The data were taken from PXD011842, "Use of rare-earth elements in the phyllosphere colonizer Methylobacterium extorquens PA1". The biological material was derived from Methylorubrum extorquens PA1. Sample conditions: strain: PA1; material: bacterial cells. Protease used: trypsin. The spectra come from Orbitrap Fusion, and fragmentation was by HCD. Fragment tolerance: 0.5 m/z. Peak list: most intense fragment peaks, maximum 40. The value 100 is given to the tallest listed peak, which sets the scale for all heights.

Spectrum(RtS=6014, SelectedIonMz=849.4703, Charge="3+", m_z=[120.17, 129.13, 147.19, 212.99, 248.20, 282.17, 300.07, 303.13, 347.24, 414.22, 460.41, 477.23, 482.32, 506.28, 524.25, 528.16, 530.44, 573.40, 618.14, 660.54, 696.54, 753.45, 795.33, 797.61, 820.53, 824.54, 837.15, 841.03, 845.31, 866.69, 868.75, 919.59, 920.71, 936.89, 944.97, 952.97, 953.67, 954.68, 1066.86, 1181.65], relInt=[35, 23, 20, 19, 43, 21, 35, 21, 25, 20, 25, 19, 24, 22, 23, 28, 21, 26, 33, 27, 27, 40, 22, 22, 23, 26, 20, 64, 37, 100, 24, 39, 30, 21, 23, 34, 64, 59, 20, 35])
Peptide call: VIRDVIGLSPDSIDFAGMSLIVTK
Assignment confidence: confident
Modifications: none
Chemical formula: C114H192N28O35S
Calculated mass: 2545.3826 Da
Intensity explained: 54%
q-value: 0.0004
Neutral mass: 2545.389 Da
Fragment assignments:
- b_8, 866.69
- y_16^2, 841.03
- b_9, 953.67
- y_2, 248.20
- b_7, 753.45
- y_9, 919.59
- y_11, 1181.65
- immonium F, 120.17
- b_12-H2O^2, 618.14
- y_6, 660.54
- b_6, 696.54
- y_5, 573.40
- y_3, 347.24
- y_4, 460.41
- y_1-H2O, 129.13
- y_15^2, 797.61
- y_1, 147.19
- b_9^2, 477.23